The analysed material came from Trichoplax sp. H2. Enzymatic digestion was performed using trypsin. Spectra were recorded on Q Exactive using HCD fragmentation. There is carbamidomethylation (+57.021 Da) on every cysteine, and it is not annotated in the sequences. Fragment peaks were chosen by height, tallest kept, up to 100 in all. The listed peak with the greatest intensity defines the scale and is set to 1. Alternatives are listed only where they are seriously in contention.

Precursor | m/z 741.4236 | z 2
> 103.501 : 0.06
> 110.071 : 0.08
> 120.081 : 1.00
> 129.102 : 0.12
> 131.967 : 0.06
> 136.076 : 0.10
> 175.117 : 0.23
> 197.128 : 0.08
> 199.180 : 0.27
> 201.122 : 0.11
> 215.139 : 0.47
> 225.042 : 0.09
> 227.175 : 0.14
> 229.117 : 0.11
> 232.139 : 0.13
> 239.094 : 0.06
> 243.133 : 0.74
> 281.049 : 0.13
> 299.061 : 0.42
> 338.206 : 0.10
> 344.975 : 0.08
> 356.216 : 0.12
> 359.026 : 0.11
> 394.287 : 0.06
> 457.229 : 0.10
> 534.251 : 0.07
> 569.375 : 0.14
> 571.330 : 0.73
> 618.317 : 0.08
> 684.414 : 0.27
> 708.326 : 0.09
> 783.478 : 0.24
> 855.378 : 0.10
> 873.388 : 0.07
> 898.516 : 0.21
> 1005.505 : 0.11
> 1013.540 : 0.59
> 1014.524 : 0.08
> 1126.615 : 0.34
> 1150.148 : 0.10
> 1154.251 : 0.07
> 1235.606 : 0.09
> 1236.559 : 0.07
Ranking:
1. ELLLDDVLPWLR	99%
Calculated mass: 1480.8290 Da | Share of listed intensity explained: 56% | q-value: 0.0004 | From protein: uS12 prolyl 3-hydroxylase (TRIADDRAFT_27646, B3S1N6)
Identified fragments: 175.117 y1, 199.180 LL-CO internal, 201.122 LD-CO internal, 215.139 a2, 227.175 LL internal, 229.117 LD internal, 243.133 b2, 338.206 b3-H2O, 356.216 b3, 571.330 y4, 684.414 y5, 783.478 y6, 898.516 y7, 1013.540 y8, 1126.615 y9